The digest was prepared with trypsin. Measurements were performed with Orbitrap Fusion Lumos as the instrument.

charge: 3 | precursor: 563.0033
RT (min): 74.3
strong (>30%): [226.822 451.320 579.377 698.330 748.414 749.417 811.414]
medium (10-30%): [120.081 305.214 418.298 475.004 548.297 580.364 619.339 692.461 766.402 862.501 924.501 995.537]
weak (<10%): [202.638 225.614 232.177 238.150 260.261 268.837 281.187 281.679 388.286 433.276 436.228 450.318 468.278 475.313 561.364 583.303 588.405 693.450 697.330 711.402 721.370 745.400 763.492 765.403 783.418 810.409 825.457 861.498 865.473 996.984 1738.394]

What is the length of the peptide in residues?
9 residues in total.

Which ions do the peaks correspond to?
[(451.320, "y1 +K[TMTpro]"), (579.377, "y2 +Q"), (692.461, "y3 +I"), (763.492, "y4 +A"), (468.278, "b1 +[TMTpro]-Y"), (583.303, "b2 +D"), (698.330, "b3 +D"), (811.414, "b4 +L"), (924.501, "b5 +I"), (995.537, "b6 +A"), (561.364, "y2-H2O"), (281.679, "y2-NH3++"), (783.418, "a4"), (305.214, "tag ion")]

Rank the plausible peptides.
- [TMTpro]-YDDLIAIQK[TMTpro]	confident
Probable co-eluting peptide: [TMTpro]-QDAFVMIEK[TMTpro]/3 at m/z 563.66, with b2 548.297, y2 580.364, b3 619.339, y3 693.450, b4 766.402, b5 865.473